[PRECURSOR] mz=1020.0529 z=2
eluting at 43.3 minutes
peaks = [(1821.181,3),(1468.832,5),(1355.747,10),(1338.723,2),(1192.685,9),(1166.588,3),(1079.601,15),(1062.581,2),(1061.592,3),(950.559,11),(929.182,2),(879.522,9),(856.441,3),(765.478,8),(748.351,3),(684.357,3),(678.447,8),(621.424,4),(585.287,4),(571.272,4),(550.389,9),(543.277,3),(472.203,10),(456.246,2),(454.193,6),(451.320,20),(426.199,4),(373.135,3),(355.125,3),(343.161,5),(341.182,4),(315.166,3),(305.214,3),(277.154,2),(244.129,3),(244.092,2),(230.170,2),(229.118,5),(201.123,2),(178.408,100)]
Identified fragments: 451.320 [y1], 550.389 [y2], 621.424 [y3], 678.447 [y4], 765.478 [y5], 879.522 [y6], 950.559 [y7], 1079.601 [y8], 1192.685 [y9], 1355.747 [y10], 1468.832 [y11], 229.118 [b2], 472.203 [b5], 571.272 [b6], 684.357 [b7], 1061.592 [y8-H2O], 1062.581 [y8-NH3], 1338.723 [y10-NH3], 454.193 [b5-H2O], 201.123 [a2], 543.277 [a6], 244.092 [int. AGD], 277.154 [int. IY], 315.166 [int. SGAV], 343.161 [int. AGDV], 373.135 [int. EAGD], 305.214 [intact tag]
First choice: VEAGDVIYIEANSGAVK[TMTpro], 99%
Modified residues: a TMTpro tag on K17
Monoisotopic mass: 2038.0907 Da
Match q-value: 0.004
Precursor neutral mass: 2038.091 Da
Stretches of unproven order: V1-E2, A3-D5

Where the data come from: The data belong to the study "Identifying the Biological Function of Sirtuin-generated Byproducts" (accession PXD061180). The sample was obtained from Homo sapiens. Sample conditions: strain: HCT116; material: cell lysate; extract: soluble fraction after 48-58 °C heat gradient; multiplexed treatments: water control, O-acetyl-ADP-ribose, ADP-ribose, nicotinamide, NAD, AMP (1 mM each). Proteolysis: trypsin. The spectra come from Orbitrap Fusion Lumos, and fragmentation was by HCD.